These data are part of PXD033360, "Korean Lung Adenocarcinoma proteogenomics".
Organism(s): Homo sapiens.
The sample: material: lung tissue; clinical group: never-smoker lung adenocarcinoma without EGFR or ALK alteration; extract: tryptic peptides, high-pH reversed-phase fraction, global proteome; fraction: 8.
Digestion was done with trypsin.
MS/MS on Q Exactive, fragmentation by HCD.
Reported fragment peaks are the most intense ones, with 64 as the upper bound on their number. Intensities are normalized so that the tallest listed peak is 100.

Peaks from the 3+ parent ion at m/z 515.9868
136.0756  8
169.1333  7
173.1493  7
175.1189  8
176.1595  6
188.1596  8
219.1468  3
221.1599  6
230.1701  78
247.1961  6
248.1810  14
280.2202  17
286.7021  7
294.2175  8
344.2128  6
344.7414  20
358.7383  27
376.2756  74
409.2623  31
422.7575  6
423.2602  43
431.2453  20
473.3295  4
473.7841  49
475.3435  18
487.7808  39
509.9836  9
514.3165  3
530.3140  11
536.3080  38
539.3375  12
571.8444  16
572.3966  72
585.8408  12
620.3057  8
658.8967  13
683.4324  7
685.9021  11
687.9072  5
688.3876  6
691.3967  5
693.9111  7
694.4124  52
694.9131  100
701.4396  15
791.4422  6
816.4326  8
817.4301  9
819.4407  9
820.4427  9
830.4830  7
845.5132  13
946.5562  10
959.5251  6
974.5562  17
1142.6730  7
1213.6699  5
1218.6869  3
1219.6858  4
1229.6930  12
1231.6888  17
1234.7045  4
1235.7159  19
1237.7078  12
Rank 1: (tmt)-K(tmt)EEEPVK(tmt)
Reliability: 0.99
Chemical formula: C61[13C]12H123N12[15N]3O20
Monoisotopic mass: 1544.9382 Da
Cleavages seen: 6 of 6
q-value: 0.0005
Peptide ends: one end was not made by the enzyme
Explained peaks: intact tag at 230.17 | y1 at 376.28 | y3 at 572.40 | b3(2+) at 423.26 | b4(2+) at 487.78 | b5(2+) at 536.31 | b2(2+) at 358.74 | y2 at 475.34 | b4 at 974.56 | y4 at 701.44 | b3 at 845.51 | b6(2+) at 585.84 | a4 at 946.56 | parent-18(3+) at 509.98 | b1(2+) at 294.22 | y5 at 830.48 | y3(2+) at 286.70 | y4-18 at 683.43 | y6 at 959.53